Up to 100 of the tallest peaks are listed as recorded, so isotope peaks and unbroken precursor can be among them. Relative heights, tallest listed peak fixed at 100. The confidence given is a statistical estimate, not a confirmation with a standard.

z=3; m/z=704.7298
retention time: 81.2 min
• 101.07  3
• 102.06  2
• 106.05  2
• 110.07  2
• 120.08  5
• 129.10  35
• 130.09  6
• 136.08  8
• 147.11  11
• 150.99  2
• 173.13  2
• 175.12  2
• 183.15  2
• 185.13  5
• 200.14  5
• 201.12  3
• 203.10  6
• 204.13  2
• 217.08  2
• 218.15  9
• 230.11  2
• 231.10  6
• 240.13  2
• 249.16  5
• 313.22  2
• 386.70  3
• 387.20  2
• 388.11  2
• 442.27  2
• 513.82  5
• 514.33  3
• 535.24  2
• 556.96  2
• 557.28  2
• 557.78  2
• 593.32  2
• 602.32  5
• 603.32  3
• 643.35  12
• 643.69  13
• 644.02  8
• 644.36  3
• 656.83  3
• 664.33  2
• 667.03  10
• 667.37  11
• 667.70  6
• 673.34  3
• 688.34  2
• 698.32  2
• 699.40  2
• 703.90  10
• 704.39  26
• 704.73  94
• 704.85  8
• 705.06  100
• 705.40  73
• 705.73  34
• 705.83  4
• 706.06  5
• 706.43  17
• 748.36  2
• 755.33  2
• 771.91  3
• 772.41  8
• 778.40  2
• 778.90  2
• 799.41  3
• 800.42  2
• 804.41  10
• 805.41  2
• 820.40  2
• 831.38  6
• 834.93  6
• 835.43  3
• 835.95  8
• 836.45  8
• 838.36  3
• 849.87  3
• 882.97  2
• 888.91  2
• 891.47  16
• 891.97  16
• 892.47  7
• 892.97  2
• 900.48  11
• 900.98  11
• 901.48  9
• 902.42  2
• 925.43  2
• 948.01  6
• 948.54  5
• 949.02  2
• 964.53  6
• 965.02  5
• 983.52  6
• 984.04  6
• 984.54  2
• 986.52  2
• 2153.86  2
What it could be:
- LAKEKEEEEVRQQALLAK, firm
Mods: none | Theoretical neutral mass: 2111.1586 Da | Mass error: +4.2 ppm | Source protein: DnaJ homolog subfamily C member 2 (DNAJC2, Q99543) | Location: 322-339 | Precursor neutral mass: 2111.168 Da | Residues the ladder does not order: V10-Q13
Ion assignments: y1 (147.11), y2 (218.15), y9 2+ (513.82), y13 2+ (771.91), y14 2+ (835.95), y15 2+ (900.48), y16 2+ (964.53), y16 3+ (643.35), y17 3+ (667.03), b2 (185.13), b3 (313.22), b4 (442.27), b6 (699.40), b13 2+ (799.41), b14 2+ (834.93), b15 2+ (891.47), b16 2+ (948.01), b17 2+ (983.52), y1-H2O (129.10), y1-NH3 (130.09), y2-H2O (200.14), y2-NH3 (201.12), b15-NH3 2+ (882.97), precursor 3+ (704.73), Q immonium (101.07), E immonium (102.06), y16 3+ iso1 (643.69), y16 3+ iso2 (644.02), y17 3+ iso1 (667.37), y17 3+ iso2 (667.70), precursor 3+ iso1 (705.06), b14 2+ iso1 (835.43), y14 2+ iso1 (836.45), b15 2+ iso1 (891.97), b15 2+ iso2 (892.47), b15 2+ iso3 (892.97), y15 2+ iso1 (900.98), y15 2+ iso2 (901.48), y16 2+ iso1 (965.02)

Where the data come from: Species sampled: Homo sapiens. Sample details: strain: HCC1143; material: cells; extract: HLA class I bound peptides (immunoprecipitation); method: Q Exactive. Fragmentation used: HCD.